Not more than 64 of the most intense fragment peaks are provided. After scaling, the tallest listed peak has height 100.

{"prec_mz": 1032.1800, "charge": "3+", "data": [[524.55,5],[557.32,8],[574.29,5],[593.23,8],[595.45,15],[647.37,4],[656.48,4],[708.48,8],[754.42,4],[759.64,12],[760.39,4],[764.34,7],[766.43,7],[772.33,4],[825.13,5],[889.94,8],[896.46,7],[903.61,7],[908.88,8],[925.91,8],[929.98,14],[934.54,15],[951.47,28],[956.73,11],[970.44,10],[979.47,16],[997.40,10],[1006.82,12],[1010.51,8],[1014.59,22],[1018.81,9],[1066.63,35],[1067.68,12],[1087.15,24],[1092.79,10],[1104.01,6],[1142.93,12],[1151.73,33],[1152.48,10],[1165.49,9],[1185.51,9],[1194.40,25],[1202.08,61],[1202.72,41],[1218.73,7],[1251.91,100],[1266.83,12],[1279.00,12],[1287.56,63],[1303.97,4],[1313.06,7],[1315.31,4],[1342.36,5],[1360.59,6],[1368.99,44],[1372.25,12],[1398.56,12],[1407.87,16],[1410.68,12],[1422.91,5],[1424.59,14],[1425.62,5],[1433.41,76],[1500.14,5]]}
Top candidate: TQEYAVTESQVNNIDK(+8)TVDNEIELAPR(+10), confident, 99%
PTMs: a heavy SILAC label on K16 and a heavy SILAC label on R27 | Molecular formula: C118[13C]12H210N30[15N]6O50 | Theoretical neutral mass: 3093.5221 Da | Explained intensity: 63% | Bonds covered: 17 of 26 | Protein: FtsK/SpoIIIE (DNA translocase stage III) family protein (NWMN_1634, A0A0H3K908) | Taxon: Staphylococcus aureus | Order not fixed by the main ion series: T1-Q2, S9-Q10, N12-I14, D15-K16, N20-E21, L24-R27
Annotated peaks: 595.45 = y5+ | 708.48 = y6+ | 951.47 = y8+ | 1066.63 = y9+ | 1165.49 = y10+ | 1266.83 = y11+ | 759.64 = y13++ | 929.98 = y16++ | 979.47 = y17++ | 1087.15 = y19++ | 1151.73 = y20++ | 1202.08 = y21++ | 1251.91 = y22++ | 1287.56 = y23++ | 1368.99 = y24++ | 1433.41 = y25++ | 593.23 = b5+ | 1194.40 = b21++ | 1315.31 = b23++ | 934.54 = y8-NH3+ | 1218.73 = b11-H2O+ | 956.73 = b17-H2O++ | 1067.68 = y9+ 13C

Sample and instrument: Origin (species): Staphylococcus aureus subsp. aureus str. Newman. Sample conditions: strain: Newman; material: cells; medium: chemically defined medium without methionine; treatment: methionine addition after methionine deprivation; dose: 10 mM methionine. The digest was prepared with trypsin. The fragment scans are low resolution (about ±0.5 m/z).